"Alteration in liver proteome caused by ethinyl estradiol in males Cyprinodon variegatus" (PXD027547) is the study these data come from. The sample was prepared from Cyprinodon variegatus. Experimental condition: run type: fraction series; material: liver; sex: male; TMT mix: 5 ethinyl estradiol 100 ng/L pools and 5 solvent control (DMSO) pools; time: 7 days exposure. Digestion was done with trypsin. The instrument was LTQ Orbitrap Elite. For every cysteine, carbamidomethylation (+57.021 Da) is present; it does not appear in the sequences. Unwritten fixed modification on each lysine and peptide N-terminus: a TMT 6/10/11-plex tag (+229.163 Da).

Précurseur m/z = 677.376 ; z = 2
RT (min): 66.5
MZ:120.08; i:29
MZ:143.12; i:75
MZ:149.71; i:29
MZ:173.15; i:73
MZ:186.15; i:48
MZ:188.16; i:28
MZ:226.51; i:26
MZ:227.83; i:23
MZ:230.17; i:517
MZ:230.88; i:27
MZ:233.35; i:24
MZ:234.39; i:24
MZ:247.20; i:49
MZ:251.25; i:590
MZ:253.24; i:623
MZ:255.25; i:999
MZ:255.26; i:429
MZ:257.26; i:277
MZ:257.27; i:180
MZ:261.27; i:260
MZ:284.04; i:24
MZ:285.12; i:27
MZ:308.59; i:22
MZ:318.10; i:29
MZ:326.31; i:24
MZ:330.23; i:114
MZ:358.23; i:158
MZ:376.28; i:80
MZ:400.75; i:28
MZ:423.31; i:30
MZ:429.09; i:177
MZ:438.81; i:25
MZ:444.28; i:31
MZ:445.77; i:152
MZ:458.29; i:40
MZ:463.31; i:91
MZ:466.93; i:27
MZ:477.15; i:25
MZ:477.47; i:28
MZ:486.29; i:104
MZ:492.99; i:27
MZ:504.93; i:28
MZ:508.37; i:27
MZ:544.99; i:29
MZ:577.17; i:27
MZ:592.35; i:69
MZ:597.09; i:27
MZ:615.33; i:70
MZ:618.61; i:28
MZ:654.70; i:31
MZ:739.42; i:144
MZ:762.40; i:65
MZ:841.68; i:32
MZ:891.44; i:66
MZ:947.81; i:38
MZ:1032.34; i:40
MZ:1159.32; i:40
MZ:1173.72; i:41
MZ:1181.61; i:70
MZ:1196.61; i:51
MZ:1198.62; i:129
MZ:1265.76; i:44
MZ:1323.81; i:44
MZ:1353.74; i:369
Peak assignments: imm(F) 120.08; cleaved tag 230.17; a1 330.23; b1 358.23; y1 376.28; a2 458.29; y2 463.31; b2 486.29; y3 592.35; b3 615.33; y4 739.42; b4 762.40; b5 891.44; precursor 1353.74
Peptide: QQEFESK
Match confidence: 90%
Mods: only the fixed ones; Chemical formula: C54[13C]8H98N12[15N]2O19; Calculated mass: 1352.7342 Da; Backbone bonds with an ion: 6 of 6; Neutral mass: 1352.737 Da; Order not fixed by the main ion series: none